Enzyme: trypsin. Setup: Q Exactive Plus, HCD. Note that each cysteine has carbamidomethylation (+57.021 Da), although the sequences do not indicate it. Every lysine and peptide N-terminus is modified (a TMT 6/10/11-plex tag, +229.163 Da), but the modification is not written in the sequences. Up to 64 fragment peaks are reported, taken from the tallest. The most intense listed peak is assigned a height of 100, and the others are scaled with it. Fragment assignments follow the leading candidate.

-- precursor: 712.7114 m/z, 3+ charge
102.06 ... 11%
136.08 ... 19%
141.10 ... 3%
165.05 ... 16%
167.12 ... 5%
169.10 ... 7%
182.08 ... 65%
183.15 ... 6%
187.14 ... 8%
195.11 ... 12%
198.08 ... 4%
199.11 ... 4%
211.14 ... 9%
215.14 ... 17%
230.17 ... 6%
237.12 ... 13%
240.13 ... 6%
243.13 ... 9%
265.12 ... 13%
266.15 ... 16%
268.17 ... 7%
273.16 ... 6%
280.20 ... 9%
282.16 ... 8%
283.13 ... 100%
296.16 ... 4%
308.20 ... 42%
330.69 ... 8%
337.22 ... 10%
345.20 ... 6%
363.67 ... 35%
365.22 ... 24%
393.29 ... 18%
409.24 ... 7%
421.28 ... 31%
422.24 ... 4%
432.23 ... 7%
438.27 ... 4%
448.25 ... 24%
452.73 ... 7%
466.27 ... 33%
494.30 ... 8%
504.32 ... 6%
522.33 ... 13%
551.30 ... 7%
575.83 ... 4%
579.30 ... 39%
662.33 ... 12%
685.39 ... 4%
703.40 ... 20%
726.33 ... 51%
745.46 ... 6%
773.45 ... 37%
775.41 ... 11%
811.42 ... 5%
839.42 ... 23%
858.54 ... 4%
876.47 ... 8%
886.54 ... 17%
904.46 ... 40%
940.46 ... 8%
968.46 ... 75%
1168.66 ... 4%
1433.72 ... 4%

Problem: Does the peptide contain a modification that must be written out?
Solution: Yes. To be listed: oxidation on M4.

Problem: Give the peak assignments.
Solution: imm. E 102.06 | imm. Y 136.08 | internal-PA-CO 141.10 | internal-PP-CO 167.12 | internal-PA 169.10 | y(1) 182.08 | internal-PL-CO 183.15 | internal-IT-CO 187.14 | internal-PP 195.11 | internal-TP 199.11 | internal-PL 211.14 | internal-IT 215.14 | intact tag 230.17 | internal-LE 243.13 | y(2)-H2O 265.12 | internal-PPA 266.15 | internal-PAV 268.17 | y(2) 283.13 | internal-TPP 296.16 | internal-PPL 308.20 | b(1) 345.20 | internal-PPAV 365.22 | internal-TPPL 409.24 | internal-PPLI 421.28 | b(2) 432.23 | internal-PPAVT 466.27 | internal-PPLIT 522.33 | a(3) 551.30 | b(3) 579.30 | b(4)-CH4SO 662.33 | y(6)-H2O 685.39 | y(6) 703.40 | b(4) 726.33 | a(5) 811.42 | b(5) 839.42 | b(6)-CH4SO 904.46 | a(6) 940.46 | b(6) 968.46 | y(11) 1168.66 | b(11) 1433.72

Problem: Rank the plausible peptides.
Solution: DSFM(+15.99)LEPPAVTPPLITY (confident)

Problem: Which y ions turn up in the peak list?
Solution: y1, y2, y6 and y11.

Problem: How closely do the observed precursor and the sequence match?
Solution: Error in ppm: +2.8 (calculated m/z 712.7094).

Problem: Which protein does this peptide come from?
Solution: Elongation factor G (fusA, A0A6P1ZPD8), residues 385 to 401.